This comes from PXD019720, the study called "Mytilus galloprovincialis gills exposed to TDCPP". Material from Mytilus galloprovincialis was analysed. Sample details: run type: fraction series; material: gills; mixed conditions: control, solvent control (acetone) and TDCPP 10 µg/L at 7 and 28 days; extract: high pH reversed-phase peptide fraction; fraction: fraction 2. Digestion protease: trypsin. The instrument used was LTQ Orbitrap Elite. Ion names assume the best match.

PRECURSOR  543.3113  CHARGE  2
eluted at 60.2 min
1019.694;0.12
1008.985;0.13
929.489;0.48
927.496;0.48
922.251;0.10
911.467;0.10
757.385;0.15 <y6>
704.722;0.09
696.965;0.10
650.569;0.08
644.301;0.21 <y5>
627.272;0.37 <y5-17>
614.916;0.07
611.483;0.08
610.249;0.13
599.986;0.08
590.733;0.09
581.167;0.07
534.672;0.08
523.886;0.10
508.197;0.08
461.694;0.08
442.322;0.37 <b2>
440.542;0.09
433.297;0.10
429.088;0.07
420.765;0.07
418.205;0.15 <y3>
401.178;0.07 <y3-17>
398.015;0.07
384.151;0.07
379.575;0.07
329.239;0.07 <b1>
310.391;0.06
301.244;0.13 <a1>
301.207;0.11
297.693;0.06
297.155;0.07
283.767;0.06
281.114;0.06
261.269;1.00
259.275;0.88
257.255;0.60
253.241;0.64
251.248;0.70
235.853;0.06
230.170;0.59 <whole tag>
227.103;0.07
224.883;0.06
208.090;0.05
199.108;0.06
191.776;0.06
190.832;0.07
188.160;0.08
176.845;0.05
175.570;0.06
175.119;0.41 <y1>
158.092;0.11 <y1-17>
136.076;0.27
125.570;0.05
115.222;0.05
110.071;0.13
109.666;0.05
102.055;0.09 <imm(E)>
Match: [+229.1629]-VLPENER (prob. 0.80)
Precursor neutral mass: 1084.608 Da